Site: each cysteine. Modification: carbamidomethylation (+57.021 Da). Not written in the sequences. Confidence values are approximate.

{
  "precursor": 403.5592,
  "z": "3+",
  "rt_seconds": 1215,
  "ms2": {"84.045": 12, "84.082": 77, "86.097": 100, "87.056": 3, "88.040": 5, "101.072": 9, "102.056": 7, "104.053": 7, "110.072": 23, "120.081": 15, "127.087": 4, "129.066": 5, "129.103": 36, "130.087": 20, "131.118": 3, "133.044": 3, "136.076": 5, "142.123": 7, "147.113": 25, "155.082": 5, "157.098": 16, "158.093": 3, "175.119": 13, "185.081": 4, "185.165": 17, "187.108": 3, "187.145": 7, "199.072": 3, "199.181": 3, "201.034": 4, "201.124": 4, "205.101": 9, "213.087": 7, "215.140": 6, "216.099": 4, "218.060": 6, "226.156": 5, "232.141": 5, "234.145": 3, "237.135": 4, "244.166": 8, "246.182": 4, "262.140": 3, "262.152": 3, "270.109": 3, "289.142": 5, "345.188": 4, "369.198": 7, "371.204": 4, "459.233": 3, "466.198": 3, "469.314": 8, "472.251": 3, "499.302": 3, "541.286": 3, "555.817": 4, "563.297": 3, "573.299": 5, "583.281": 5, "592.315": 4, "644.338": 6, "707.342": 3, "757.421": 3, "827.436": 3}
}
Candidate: KPDVHVDTAVK
Chance of being right: 0.90
Theoretical neutral mass: 1207.6561 Da
Matched intensity: 33%
Bonds covered: 3 of 10
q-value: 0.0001
Protein match: Probable serine/threonine-protein kinase kinX (zgc:66433, A0A671Y4C1)
Protein positions: 1119-1129
Order not fixed by the main ion series: K1-P2, D3-A9
Assignments: 147.113 is y1, 246.182 is y2, 226.156 is b2, 129.103 is y1-H2O, 130.087 is y1-NH3, 201.124 is y4-NH3^2+, 84.082 is immonium K-NH3, 88.040 is immonium D, 110.072 is immonium H

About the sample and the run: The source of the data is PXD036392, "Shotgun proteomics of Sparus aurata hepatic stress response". The sample comes from Sparus aurata. Sample details: material: liver; trial: net handling; time: 45 days. enzyme=trypsin. MS instrument: Q Exactive.